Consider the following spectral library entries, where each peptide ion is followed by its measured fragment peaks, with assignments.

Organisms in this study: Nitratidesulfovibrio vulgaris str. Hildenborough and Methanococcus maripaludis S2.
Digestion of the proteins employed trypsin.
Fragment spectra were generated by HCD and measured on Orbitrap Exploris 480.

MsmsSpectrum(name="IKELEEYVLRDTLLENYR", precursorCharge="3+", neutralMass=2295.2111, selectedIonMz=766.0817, peak_mz=[102.06, 104.05, 107.06, 107.12, 114.23, 114.27, 114.28, 114.34, 120.08, 129.10, 136.08, 147.11, 175.12, 183.15, 197.17, 215.14, 225.16, 233.10, 240.13, 242.19, 261.09, 286.14, 353.22, 371.23, 375.13, 399.22, 446.21, 452.23, 484.32, 581.27, 590.30, 646.85, 694.36, 696.39, 709.34, 722.71, 728.39, 760.08, 777.92, 806.47, 807.44, 827.40, 828.40, 842.44, 863.01, 897.96, 906.96, 908.48, 912.55, 941.49, 963.50, 1006.52, 1019.02, 1023.51, 1027.80, 1028.03, 1029.49, 1092.08, 1093.05, 1097.56, 1104.55, 1147.57, 1312.75, 1320.63], I=[1, 1, 1, 1, 4, 1, 4, 1, 3, 74, 2, 2, 3, 1, 1, 1, 1, 1, 3, 10, 2, 4, 2, 10, 3, 3, 1, 3, 1, 2, 2, 2, 3, 3, 4, 5, 27, 2, 9, 2, 1, 2, 2, 14, 2, 1, 23, 4, 4, 2, 37, 1, 10, 2, 2, 100, 7, 9, 4, 1, 2, 1, 1, 2], annotation=["E immonium", "", "", "", "", "", "", "", "", "", "Y immonium", "", "y1", "", "", "int. TL", "b2-NH3", "", "", "b2", "", "", "b3-H2O", "b3", "", "", "", "y3", "b4", "y4", "", "y10++", "y5", "y11++", "", "", "y17+++", "p-H2O+++", "y12++", "", "y6", "", "", "y13++", "", "y14-H2O++", "y14++", "y7", "", "", "y15++", "", "y16-H2O++", "y8", "", "y16++", "", "y17++", "", "", "", "", "", ""])
ID confidence: 99%

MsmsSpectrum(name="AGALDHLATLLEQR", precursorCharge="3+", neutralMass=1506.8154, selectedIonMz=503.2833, peak_mz=[101.07, 110.07, 129.07, 155.08, 157.13, 175.12, 187.14, 200.10, 215.14, 251.15, 253.09, 273.16, 286.15, 303.18, 325.68, 361.20, 366.18, 409.23, 414.21, 432.22, 437.22, 459.27, 466.24, 479.26, 490.26, 494.24, 522.31, 540.81, 545.31, 550.30, 565.27, 566.29, 579.32, 589.32, 598.33, 603.35, 607.32, 621.34, 633.34, 645.86, 650.37, 654.87, 658.39, 678.36, 681.39, 690.39, 709.89, 718.90, 749.40, 759.44, 761.41, 779.41, 794.41, 812.46, 830.48, 832.44, 850.44, 892.49, 907.49, 943.56, 945.52, 963.53, 1080.62, 1195.65], I=[19, 15, 39, 13, 5, 17, 8, 11, 5, 8, 15, 10, 7, 52, 7, 6, 20, 8, 7, 73, 14, 5, 8, 6, 18, 12, 5, 25, 100, 14, 17, 5, 9, 6, 16, 8, 16, 6, 7, 6, 6, 15, 37, 29, 8, 31, 16, 73, 18, 46, 6, 7, 13, 5, 84, 33, 27, 6, 5, 37, 12, 10, 8, 5], annotation=["a2", "H immonium", "b2", "", "", "y1", "int. TL-CO", "b3", "int. TL", "int. HL", "int. DH", "y4++", "y2-NH3", "y2", "", "", "int. LDH", "", "y3-H2O", "y3", "int. ALDH", "", "", "int. LDHL", "", "", "", "y9++", "y4", "", "b6", "", "", "y10-H2O++", "y10++", "", "", "", "", "y11-H2O++", "a7", "y11++", "y5", "b7", "y12-H2O++", "y12++", "y13-H2O++", "y13++", "b8", "y6", "", "", "", "y7-H2O", "y7", "b9-H2O", "b9", "", "", "y8", "b10-H2O", "b10", "y9", "y10"])
ID confidence: 99%